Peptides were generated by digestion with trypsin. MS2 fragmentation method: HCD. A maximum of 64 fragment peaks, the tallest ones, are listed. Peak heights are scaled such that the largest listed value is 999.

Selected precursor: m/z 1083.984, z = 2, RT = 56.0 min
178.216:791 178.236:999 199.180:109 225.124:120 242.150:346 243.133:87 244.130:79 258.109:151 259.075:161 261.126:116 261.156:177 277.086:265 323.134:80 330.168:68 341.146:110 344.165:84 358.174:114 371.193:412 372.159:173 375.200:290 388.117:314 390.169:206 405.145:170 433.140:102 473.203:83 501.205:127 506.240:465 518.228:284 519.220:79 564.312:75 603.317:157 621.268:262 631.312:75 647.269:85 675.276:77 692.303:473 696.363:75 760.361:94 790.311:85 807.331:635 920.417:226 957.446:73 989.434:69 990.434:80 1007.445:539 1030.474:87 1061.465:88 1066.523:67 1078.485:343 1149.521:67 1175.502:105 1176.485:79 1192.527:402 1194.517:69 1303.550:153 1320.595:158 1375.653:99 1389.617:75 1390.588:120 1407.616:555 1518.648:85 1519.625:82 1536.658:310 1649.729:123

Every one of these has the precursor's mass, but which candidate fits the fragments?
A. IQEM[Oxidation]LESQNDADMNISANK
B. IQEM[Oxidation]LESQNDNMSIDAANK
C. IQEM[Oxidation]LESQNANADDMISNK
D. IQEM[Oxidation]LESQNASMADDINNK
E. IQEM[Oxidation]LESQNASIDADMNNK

IQEM[Oxidation]LESQNASIDADMNNK, choice E. In terms of matched b and y ions, the counts are 13 for A, 12 for B, 13 for C, 16 for D and 19 for E.

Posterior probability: 99%
Fragment assignments: {"b2-NH3+": 225.124, "b2+": 242.150, "internal LE": 243.133, "y2-NH3+": 244.130, "internal QE": 258.109, "internal EM[Oxidation]-H2O": 259.075, "internal M[Oxidation]L": 261.126, "y2+": 261.156, "internal EM[Oxidation]": 277.086, "internal LES": 330.168, "y3-NH3+": 358.174, "b3+": 371.193, "internal EM[Oxidation]L-H2O": 372.159, "y3+": 375.200, "internal EM[Oxidation]L": 390.169, "internal QEM[Oxidation]": 405.145, "internal DADM": 433.140, "b4-NH3+": 501.205, "y4+": 506.240, "b4+": 518.228, "a5+": 603.317, "y5+": 621.268, "b5+": 631.312, "y6-NH3+": 675.276, "y6+": 692.303, "b6+": 760.361, "y7-NH3+": 790.311, "y7+": 807.331, "y8+": 920.417, "y9-H2O+": 989.434, "y9-H2O+ iso1": 990.434, "y9+": 1007.445, "y10-NH3+": 1061.465, "y10+": 1078.485, "y11-NH3+": 1175.502, "y11+": 1192.527, "y12-NH3+": 1303.550, "y12+": 1320.595, "y13-H2O+": 1389.617, "y13-NH3+": 1390.588, "y13+": 1407.616, "y14-H2O+": 1518.648, "y14-NH3+": 1519.625, "y14+": 1536.658, "y15+": 1649.729}